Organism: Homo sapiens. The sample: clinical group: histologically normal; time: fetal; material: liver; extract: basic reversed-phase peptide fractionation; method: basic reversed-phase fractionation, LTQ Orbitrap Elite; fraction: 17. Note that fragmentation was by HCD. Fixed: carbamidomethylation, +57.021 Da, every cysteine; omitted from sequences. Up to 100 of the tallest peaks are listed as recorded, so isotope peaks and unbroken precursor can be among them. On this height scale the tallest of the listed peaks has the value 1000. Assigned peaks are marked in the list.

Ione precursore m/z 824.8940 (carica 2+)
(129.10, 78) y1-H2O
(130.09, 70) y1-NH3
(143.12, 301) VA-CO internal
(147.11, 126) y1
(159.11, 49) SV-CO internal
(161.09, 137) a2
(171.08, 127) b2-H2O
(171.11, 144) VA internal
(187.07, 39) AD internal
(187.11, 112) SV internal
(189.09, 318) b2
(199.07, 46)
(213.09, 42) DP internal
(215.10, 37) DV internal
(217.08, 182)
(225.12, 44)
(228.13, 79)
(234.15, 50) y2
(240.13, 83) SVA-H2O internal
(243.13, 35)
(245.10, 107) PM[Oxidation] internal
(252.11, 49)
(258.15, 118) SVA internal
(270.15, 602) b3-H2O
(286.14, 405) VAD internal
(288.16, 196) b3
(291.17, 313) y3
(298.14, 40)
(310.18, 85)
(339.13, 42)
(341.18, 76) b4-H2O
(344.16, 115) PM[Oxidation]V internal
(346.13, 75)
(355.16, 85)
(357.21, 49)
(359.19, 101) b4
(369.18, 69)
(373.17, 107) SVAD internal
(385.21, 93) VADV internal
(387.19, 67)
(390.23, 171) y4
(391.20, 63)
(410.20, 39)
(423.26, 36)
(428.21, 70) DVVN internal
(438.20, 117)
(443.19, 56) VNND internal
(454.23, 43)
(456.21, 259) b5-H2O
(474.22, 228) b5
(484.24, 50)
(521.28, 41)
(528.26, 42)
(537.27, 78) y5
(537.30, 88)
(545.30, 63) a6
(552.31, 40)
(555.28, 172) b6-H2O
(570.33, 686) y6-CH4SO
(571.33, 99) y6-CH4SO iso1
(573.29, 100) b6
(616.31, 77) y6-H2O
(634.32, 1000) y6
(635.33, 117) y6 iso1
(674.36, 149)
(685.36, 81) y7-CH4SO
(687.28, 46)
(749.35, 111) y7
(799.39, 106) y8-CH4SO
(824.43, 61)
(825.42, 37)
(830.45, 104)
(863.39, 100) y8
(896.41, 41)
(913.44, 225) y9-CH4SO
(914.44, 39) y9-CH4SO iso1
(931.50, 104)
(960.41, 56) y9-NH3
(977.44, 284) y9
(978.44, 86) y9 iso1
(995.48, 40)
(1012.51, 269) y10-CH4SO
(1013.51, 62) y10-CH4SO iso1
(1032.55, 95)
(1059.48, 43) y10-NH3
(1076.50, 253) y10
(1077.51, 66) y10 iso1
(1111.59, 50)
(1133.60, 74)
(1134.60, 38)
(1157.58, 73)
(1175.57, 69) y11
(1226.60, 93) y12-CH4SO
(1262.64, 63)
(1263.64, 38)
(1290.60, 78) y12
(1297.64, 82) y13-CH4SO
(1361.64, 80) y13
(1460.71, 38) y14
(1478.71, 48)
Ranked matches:
- TSVADVVNNDPM[Oxidation]VGSK - confident
Formula: C67H113N19O27S
Theoretical neutral mass: 1647.7774 Da
Error: -2.4 ppm
Share of listed intensity explained: 78%
Bond coverage: 14 of 15
Source protein: Glycogen phosphorylase, liver form (PYGL, P06737)
Position in protein: 625-640
Neutral mass: 1647.773 Da
Stretches of unproven order: T1-S2